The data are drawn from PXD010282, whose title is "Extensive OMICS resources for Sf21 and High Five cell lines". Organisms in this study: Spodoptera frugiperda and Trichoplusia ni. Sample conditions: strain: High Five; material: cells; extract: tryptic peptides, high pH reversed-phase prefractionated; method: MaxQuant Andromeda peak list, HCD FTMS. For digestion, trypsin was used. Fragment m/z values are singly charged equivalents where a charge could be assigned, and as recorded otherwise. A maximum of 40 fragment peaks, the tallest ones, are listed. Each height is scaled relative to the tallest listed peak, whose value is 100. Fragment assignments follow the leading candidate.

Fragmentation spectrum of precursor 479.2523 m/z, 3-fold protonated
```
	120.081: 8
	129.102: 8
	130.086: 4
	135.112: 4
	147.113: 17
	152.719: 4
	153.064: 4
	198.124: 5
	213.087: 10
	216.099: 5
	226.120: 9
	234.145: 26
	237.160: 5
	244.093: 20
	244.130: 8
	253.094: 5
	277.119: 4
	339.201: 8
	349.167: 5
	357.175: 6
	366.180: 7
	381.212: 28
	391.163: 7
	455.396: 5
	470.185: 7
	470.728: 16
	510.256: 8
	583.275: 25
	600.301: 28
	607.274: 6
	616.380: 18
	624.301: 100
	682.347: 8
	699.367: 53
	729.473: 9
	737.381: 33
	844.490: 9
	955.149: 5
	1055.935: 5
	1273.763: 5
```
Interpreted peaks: 147.11 y1, 234.15 y2, 381.21 y3, 510.26 y4, 624.30 y5, 737.38 y6, 244.13 b2, 600.30 b5, 699.37 b6, 129.10 y1-18, 130.09 y1-17, 607.27 y5-17, 226.12 b2-18, 339.20 b3-18, 583.28 b5-17, 682.35 b6-17, 216.10 int EN-28, 244.09 int EN, 277.12 int EF, 357.18 int IEN, 391.16 int NEF, 120.08 Imm-F
Matches:
1. DKIENVINEFSK (firm, 99%)
Molecular formula: C63H102N16O22
Precursor mass error: -0.3 ppm
Explained intensity: 77%
Bonds covered: 8 of 11
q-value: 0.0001
Protein: Uncharacterized protein LOC113501131 (LOC113501131, A0A7E5WC35)
Residues: 365-376
Protein's organism: Trichoplusia ni
Precursor neutral mass: 1434.735 Da
Order not shown by the fragments: D1-K2, I3-N5